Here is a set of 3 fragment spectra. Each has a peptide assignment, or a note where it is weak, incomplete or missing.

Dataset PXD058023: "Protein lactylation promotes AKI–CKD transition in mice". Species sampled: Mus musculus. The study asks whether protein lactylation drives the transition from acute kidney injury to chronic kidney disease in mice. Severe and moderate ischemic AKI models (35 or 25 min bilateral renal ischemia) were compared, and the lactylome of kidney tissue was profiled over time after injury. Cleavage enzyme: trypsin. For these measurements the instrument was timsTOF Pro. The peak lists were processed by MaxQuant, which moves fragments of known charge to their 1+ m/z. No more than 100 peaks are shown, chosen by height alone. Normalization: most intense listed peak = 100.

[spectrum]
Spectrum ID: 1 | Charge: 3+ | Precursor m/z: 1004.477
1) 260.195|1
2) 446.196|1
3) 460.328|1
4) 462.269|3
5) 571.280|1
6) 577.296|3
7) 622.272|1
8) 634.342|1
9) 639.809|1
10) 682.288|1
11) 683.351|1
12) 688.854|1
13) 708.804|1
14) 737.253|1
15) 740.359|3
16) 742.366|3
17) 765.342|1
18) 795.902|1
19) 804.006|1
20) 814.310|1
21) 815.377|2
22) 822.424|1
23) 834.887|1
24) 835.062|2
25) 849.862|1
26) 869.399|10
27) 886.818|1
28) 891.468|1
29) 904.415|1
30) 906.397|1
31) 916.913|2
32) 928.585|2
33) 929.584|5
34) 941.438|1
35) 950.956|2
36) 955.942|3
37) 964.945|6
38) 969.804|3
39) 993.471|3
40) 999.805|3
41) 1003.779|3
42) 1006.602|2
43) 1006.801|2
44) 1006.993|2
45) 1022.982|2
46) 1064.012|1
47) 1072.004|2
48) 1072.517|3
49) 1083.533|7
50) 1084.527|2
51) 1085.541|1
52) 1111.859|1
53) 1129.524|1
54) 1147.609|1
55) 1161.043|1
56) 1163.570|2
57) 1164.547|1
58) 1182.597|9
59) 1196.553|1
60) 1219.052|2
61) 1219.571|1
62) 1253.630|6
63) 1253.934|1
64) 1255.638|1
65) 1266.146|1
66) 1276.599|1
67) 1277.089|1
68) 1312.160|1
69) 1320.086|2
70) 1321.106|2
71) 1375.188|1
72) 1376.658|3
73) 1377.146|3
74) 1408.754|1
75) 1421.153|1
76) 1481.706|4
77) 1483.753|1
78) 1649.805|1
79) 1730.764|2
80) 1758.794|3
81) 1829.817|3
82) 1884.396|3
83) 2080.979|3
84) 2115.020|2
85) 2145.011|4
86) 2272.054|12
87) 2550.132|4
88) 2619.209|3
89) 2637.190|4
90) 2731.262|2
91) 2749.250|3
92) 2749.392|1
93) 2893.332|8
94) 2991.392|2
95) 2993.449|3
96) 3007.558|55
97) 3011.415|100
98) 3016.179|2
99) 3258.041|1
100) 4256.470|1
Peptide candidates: {"LLEAHEEQNVDSYTEAVK[+86.0368]EYDSISR": 0.90}
Fragment assignments:
m/z 462.269: y4
m/z 577.296: y5
m/z 622.272: internal-K[+86.0368]EYD
m/z 639.809: b11²⁺
m/z 740.359: y6
m/z 742.366: y12²⁺
m/z 815.377: b14²⁺
m/z 869.399: y7
m/z 906.397: b16-H2O²⁺
m/z 955.942: b17-H2O²⁺
m/z 964.945: b17²⁺
m/z 1022.982: y17-NH3²⁺
m/z 1072.004: b18²⁺
m/z 1083.533: y8
m/z 1084.527: y8 M+1
m/z 1163.570: b10
m/z 1182.597: y9
m/z 1253.630: y10
m/z 1320.086: y22-NH3²⁺
m/z 1483.753: y12
m/z 1758.794: b15
m/z 1829.817: b16
m/z 2272.054: b19
m/z 2550.132: b21
m/z 2619.209: b22-H2O
m/z 2637.190: b22
m/z 3011.415: precursor

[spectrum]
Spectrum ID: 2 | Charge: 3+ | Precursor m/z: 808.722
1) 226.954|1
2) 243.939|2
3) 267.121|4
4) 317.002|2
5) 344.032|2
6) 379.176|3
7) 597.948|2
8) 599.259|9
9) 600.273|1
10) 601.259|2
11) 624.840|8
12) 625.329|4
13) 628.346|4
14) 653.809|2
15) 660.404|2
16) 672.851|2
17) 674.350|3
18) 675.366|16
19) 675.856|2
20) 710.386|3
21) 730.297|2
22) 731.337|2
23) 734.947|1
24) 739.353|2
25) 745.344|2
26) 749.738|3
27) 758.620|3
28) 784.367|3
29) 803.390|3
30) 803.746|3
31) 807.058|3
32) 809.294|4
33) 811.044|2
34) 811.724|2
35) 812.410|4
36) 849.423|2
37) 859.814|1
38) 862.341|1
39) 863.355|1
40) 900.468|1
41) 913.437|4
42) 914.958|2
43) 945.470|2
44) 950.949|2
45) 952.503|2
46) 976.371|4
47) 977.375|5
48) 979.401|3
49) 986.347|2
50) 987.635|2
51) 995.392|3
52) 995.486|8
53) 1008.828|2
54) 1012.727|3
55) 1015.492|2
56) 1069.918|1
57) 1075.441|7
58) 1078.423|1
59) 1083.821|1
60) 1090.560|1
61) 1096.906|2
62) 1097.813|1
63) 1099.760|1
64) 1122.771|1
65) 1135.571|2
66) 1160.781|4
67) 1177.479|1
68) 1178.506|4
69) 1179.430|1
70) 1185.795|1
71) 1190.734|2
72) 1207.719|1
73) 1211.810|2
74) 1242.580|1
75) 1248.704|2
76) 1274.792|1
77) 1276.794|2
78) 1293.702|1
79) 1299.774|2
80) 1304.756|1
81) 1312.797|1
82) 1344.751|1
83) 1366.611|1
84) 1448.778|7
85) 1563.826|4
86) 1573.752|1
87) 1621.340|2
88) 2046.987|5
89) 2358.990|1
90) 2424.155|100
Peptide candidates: unidentified

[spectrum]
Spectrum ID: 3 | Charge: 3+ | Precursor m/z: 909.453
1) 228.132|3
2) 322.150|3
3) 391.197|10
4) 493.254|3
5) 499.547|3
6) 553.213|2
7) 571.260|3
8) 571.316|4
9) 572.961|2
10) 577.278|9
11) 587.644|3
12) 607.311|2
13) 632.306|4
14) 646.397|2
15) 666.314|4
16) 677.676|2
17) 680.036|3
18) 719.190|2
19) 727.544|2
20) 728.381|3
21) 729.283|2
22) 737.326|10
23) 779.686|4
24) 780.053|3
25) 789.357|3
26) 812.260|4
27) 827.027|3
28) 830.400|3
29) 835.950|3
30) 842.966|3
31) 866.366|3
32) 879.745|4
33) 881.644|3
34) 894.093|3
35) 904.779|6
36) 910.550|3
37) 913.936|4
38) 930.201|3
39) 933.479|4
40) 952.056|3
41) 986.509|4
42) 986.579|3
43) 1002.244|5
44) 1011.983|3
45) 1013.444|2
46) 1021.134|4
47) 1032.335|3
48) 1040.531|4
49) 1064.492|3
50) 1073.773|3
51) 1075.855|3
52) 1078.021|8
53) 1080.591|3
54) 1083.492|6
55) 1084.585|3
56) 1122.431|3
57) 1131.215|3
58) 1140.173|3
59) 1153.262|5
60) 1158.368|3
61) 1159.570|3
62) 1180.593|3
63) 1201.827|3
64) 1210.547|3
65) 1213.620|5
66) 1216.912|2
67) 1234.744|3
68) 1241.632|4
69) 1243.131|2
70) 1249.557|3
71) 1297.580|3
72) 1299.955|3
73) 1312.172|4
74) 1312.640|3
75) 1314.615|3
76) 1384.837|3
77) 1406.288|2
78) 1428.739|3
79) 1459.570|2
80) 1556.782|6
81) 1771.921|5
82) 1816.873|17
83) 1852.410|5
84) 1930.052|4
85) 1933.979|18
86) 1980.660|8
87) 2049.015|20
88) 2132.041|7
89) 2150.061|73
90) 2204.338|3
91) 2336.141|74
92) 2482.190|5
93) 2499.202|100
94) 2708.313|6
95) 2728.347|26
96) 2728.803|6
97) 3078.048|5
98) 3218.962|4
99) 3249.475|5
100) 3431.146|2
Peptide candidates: {"NIYWTDYTLETIEVSK[+86.0368]IDGSHR": 0.35, "something else": 0.65}
Fragment assignments:
m/z 228.132: b2
m/z 391.197: b3
m/z 493.254: y8²⁺
m/z 571.260: y5
m/z 577.278: b4
m/z 607.311: y10²⁺
m/z 1084.585: y9
m/z 1159.570: y19-H2O²⁺
m/z 1213.620: y10
m/z 1556.782: y13
m/z 1933.979: y16
m/z 2049.015: y17
m/z 2132.041: y18-H2O
m/z 2150.061: y18
m/z 2336.141: y19
m/z 2482.190: y20-NH3
m/z 2499.202: y20